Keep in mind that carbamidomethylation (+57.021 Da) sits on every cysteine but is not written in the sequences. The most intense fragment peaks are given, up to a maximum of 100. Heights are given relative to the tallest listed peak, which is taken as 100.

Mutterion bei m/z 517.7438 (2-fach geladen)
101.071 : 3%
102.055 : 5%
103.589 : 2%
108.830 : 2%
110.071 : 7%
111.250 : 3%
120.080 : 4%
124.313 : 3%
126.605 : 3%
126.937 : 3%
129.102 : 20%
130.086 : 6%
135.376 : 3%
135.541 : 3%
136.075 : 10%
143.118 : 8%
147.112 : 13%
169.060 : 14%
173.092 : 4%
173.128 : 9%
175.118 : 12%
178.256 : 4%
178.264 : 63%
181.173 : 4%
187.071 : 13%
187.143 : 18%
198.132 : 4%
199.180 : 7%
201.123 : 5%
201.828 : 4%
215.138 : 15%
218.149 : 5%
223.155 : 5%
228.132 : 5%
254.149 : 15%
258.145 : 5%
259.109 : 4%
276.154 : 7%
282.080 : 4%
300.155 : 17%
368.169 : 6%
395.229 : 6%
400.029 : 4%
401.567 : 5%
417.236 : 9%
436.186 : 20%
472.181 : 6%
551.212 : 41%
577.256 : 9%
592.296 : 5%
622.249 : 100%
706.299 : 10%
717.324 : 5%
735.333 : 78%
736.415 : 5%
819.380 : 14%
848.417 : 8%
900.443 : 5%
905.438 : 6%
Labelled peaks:
ion	m/z
y1	147.11
y2	276.15
y3	436.19
y4	551.21
y5	622.25
y6	735.33
y6^2	368.17
y7	848.42
y8	905.44
b2	187.07
b3	300.16
y1-H2O	129.10
y1-NH3	130.09
y2-H2O	258.15
y6-H2O	717.32
b2-H2O	169.06
b4-H2O	395.23
a1	102.06
Suggested sequence: EGILADCEK, 0.99
PTMs: only the fixed ones; Elemental formula: C42H71N11O17S; Backbone bonds with an ion: 8 of 8; Protein: Solute carrier family 7 member 14 (SLC7A14, A0A096N7Z7)

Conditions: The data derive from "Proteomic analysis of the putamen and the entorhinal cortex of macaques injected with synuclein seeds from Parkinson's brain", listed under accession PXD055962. Proteins were proteolysed with trypsin. The mass spectrometer used was Orbitrap Fusion Lumos, with HCD as the fragmentation method.